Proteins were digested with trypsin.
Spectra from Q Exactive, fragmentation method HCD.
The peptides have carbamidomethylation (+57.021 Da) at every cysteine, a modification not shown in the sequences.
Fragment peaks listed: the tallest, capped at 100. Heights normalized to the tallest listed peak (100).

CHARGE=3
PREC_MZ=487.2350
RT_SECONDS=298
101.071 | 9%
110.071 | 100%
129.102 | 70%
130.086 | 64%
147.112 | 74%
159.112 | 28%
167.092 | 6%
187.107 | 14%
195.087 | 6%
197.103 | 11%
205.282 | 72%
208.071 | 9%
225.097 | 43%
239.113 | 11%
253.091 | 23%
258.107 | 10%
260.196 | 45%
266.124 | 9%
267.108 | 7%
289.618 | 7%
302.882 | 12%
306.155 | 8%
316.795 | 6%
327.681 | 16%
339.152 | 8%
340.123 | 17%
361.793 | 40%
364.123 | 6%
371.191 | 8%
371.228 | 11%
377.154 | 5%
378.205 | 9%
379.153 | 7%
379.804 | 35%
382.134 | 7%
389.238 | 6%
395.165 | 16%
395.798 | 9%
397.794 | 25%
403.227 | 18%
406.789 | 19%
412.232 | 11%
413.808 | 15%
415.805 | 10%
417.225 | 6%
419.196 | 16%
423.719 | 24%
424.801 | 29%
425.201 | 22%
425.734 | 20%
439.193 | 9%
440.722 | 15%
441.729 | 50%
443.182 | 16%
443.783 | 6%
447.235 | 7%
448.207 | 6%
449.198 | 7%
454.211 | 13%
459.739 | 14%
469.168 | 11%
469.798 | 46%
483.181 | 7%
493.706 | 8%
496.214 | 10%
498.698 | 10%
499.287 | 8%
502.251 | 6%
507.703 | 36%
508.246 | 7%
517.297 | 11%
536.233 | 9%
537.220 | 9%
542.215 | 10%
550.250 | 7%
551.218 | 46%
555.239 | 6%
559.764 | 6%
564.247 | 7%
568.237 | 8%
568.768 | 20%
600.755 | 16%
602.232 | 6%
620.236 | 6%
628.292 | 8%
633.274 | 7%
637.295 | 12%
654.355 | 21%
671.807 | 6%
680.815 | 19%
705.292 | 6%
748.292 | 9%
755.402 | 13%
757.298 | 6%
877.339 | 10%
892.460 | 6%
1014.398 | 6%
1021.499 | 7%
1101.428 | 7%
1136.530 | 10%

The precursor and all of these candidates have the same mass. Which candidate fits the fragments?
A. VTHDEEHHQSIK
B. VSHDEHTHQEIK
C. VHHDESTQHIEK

Option B.

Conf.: 0.99
Fragment ions: Imm-H 110.071; y1 147.112; y1-H2O 129.102; y1-NH3 130.086; y2 260.196; a2 159.112; y10+++ 425.201; y5 654.355; y9++ 568.768; y11++ 680.815; internal-SHD 340.123; y5++ 327.681; internal-HQE 395.165; b10++ 600.755; b2 187.107; y6 755.402; y11+++ 454.211; y10++ 637.295; y4 517.297; internal-SHDE 469.168; y3-H2O 371.228; internal-THQE 496.214; y9 1136.530; b4 439.193; b9++ 536.233; y6++ 378.205; Imm-Q 101.071; internal-QEI 371.191; y4-H2O 499.287; b5 568.237; y10-H2O++ 628.292; b3-H2O 306.155; y8 1021.499; internal-HQEI 508.246; internal-DEHT 483.181; internal-HDE 382.134; y9-H2O++ 559.764; y8-H2O++ 502.251; y11-H2O++ 671.807; y7 892.460; y3 389.238; b6 705.292; internal-HDE-H2O 364.123; internal-HQE-H2O 377.154